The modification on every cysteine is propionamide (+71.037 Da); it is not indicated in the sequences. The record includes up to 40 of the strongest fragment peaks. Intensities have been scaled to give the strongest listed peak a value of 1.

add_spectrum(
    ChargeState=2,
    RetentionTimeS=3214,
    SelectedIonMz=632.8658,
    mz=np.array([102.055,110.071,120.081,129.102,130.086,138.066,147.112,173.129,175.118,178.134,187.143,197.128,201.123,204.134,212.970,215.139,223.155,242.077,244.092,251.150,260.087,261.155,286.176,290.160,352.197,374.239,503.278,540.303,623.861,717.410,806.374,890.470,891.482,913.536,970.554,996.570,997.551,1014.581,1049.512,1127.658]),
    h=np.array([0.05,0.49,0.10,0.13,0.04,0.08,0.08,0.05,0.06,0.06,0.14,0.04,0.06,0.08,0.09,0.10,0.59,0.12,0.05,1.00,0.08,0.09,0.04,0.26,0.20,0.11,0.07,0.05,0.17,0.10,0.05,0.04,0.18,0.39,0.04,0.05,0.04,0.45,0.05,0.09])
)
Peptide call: HLTPVTLELGGK (0.99)
Elemental formula: C57H97N15O17
Cleavages seen: 9 of 11
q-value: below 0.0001
Stretches of unproven order: P4-V5, T6-L7
Peaks accounted for: 251.15: b2; 223.16: a2; 110.07: imm(H); 1014.58: y10; 913.54: y9; 352.20: b3; 891.48: b8; 623.86: parent-H2O^2; 187.14: internal-LT-CO; 129.10: y1-H2O; 374.24: y4; 215.14: internal-LT; 717.41: y7; 261.16: y3; 1127.66: y11; 147.11: y1; 204.13: y2; 503.28: y5; 201.12: internal-VT; 540.30: internal-PVTLE; 102.06: imm(E); 996.57: y10-H2O; 173.13: internal-VT-CO; 197.13: internal-PV; 130.09: y1-NH3; 997.55: y10-NH3

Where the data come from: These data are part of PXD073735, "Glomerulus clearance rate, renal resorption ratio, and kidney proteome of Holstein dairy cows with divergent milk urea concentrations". Species of origin: Bos taurus. Experimental condition: strain: German Holstein; material: kidney cortex and medulla; medium: total mixed ration, 15% crude protein. The proteins were cleaved with trypsin. The measurements were made on Q Exactive HF.